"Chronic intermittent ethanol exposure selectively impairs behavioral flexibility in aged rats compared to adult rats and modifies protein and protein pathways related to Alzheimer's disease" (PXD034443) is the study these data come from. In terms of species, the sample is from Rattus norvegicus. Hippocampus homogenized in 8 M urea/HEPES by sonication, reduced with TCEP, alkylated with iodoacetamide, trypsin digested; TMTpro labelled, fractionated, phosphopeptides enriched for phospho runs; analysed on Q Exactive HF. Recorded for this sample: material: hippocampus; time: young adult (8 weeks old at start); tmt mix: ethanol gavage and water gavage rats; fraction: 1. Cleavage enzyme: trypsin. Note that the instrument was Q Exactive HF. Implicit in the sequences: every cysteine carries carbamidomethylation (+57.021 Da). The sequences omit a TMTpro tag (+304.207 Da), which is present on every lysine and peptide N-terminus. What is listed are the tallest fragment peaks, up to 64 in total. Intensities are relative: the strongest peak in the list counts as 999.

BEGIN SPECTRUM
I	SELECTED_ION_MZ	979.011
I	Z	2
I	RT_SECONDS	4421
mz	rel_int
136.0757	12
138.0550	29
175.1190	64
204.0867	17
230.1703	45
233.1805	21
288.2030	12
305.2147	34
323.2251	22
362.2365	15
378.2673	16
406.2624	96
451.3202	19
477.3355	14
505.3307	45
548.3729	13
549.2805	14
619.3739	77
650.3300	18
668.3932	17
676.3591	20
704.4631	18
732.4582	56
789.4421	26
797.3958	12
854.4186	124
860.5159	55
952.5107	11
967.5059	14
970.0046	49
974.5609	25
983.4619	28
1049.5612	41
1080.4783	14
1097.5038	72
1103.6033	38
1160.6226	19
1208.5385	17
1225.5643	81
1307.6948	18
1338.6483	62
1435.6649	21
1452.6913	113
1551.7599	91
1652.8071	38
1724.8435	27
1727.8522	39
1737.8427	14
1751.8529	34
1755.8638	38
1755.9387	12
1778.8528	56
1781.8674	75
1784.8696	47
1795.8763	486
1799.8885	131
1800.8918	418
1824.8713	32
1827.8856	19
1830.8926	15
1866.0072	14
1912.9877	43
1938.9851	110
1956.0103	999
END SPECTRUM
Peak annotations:
175.1190 → y1
288.2030 → y2
305.2147 → tag ion
378.2673 → a1
406.2624 → b1
477.3355 → a2
505.3307 → b2
549.2805 → y4
619.3739 → b3
650.3300 → y5
704.4631 → a4
732.4582 → b4
797.3958 → y6
854.4186 → y7
860.5159 → b5
970.0046 → prec-18^2
974.5609 → b6
983.4619 → y8
1080.4783 → y9-17
1097.5038 → y9
1103.6033 → b7
1160.6226 → b8
1208.5385 → y10-17
1225.5643 → y10
1307.6948 → b9
1338.6483 → y11
1435.6649 → y12-17
1452.6913 → y12
1551.7599 → y13
Candidate peptides:
* TVNLQNEGFTCTIR (0.99)
Modifications: only the fixed ones
Share of listed intensity explained: 31%
Bond coverage: 12 of 13
Residues whose order the peaks leave open: C11-T12